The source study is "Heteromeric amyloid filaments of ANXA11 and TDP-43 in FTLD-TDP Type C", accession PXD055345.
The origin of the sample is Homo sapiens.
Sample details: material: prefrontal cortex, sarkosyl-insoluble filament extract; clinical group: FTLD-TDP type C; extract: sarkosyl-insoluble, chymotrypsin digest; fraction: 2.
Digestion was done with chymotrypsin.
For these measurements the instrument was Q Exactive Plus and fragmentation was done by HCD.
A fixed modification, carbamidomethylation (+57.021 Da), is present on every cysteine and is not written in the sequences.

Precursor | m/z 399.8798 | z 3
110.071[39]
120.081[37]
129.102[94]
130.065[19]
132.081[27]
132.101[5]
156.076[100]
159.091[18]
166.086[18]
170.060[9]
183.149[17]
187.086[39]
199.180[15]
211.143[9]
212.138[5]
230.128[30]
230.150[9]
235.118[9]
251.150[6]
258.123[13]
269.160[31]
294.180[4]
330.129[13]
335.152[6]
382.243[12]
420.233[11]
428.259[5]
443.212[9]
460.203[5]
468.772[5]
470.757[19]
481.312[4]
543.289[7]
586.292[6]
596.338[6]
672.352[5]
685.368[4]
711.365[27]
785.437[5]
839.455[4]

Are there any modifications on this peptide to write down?
No, none to report.

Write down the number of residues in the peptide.
10 residues in total.

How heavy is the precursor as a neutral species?
The value is 1196.618 Da, the product of (m/z − 1.00728) and 3.

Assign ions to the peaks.
y1 = 156.076; y2 = 269.160; y3 = 382.243; y4 = 481.312; y5 = 596.338; y6 = 711.365; y7 = 839.455; y7 2+ = 420.233; y8 2+ = 470.757; b2 = 258.123; y2-H2O = 251.150; a2 = 230.128; TK-H2O internal = 212.138; TK internal = 230.150; DDV internal = 330.129; DDVI internal = 443.212; TKDD internal = 460.203; H immonium = 110.071; W immonium = 159.091

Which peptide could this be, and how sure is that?
AWTKDDVILH (prob. 99%)

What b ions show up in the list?
b2.

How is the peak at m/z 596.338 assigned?
You are looking at y5 at m/z 596.338, which corresponds to the last 5 residues (DVILH), charge 1+.

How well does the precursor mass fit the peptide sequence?
Calculated m/z 399.8803 implies an error of -1.2 ppm.